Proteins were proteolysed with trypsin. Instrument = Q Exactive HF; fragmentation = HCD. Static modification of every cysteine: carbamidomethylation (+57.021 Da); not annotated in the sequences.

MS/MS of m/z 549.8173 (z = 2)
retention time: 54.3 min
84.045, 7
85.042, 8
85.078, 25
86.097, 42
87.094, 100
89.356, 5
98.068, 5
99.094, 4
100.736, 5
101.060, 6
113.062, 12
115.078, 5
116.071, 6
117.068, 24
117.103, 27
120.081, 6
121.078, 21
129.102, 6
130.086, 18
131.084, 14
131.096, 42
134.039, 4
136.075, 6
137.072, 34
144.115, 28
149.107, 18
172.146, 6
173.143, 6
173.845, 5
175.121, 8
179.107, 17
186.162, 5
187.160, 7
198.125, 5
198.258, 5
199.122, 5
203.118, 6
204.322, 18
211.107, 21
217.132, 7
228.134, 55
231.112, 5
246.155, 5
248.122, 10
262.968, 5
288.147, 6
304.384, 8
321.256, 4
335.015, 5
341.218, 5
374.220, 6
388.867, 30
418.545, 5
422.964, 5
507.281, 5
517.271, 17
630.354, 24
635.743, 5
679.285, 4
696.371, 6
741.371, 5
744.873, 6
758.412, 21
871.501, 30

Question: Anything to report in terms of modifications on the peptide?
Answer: Yes, modified as follows: methylation on E6.

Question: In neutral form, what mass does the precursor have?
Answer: By the relation M = (m/z − 1.00728) × 2, M is 1097.620 Da.

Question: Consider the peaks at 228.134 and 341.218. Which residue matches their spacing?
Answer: The difference is 113.084, which corresponds to leucine or isoleucine (L/I), residue mass 113.084.

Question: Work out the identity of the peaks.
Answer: 175.121 = y1 +R | 246.155 = y2 +A | 374.220 = y3 +Q | 517.271 = y4 +E[Methyl] | 630.354 = y5 +I | 758.412 = y6 +Q | 871.501 = y7 +L | 228.134 = b2 +VQ | 341.218 = b3 +L | 211.107 = b2-NH3 | 84.045 = immonium Q-NH3 | 86.097 = immonium L/I

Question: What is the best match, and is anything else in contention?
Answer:
  VQLQIE[Methyl]QAR	very likely, 90%